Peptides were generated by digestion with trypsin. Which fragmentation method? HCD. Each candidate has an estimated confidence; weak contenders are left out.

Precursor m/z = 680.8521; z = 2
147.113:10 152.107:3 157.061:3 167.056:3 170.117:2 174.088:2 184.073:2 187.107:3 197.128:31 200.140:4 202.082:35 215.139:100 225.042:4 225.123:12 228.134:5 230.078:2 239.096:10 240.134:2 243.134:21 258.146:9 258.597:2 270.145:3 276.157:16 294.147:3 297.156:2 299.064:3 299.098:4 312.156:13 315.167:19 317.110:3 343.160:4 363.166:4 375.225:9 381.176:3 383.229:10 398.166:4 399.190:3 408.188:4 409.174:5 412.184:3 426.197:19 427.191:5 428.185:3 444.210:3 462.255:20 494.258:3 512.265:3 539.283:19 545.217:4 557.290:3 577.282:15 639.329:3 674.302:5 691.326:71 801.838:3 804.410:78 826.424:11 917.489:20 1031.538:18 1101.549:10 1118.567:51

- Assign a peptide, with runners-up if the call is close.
  EISNLINDSVEK
Match probability: 0.99

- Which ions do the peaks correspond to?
  147.113 [y1], 174.088 [internal SN-28], 184.073 [internal SN-18], 187.107 [internal SV], 200.140 [internal NL-28], 202.082 [internal SN], 215.139 [a2], 225.123 [b2-18], 228.134 [internal NL], 230.078 [internal ND], 243.134 [b2], 258.146 [y2-18], 276.157 [y2], 297.156 [internal ISN-18], 299.098 [internal NDS-18], 312.156 [b3-18], 315.167 [internal ISN], 317.110 [internal NDS], 343.160 [internal IND], 375.225 [y3], 426.197 [b4-18], 444.210 [b4], 462.255 [y4], 539.283 [b5-18], 557.290 [b5], 577.282 [y5], 674.302 [y6-17], 691.326 [y6], 804.410 [y7], 917.489 [y8], 1031.538 [y9], 1101.549 [y10-17], 1118.567 [y10]